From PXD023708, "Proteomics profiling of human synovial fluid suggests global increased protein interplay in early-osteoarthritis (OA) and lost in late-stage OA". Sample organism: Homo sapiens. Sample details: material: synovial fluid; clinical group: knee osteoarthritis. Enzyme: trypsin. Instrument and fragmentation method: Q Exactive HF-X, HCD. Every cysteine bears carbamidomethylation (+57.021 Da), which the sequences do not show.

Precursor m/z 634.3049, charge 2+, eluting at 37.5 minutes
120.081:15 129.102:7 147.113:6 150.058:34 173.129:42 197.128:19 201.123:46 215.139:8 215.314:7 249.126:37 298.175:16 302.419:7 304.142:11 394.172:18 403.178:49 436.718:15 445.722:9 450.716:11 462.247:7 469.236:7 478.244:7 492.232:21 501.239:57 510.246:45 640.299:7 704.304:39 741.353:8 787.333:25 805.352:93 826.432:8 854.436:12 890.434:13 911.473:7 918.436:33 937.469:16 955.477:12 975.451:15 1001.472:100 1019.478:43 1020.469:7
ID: M[+15.9949]RPSTDTITVM, secure
Monoisotopic mass: 1266.5948 Da; Precursor mass error: +0.3 ppm; Share of listed intensity explained: 80%; Bond coverage: 6 of 10; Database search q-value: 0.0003; Neutral mass: 1266.595 Da; Residues whose order the peaks leave open: M1-R2, P3-D6
Peak identities: b9-18 at 1001.472, b7 at 805.352, b9-18^2 at 501.239, b7^2 at 403.178, TV internal at 201.123, b9^2 at 510.246, b9 at 1019.478, TV-28 internal at 173.129, b6 at 704.304, y2 at 249.126, y1 at 150.058, b8 at 918.436, b7-18 at 787.333, TI-18 internal at 197.128, b7-18^2 at 394.172, a8 at 890.434, b8-64 at 854.436, b9-64 at 955.477, b2 at 304.142, b8-18^2 at 450.716, b7-64 at 741.353, TI internal at 215.139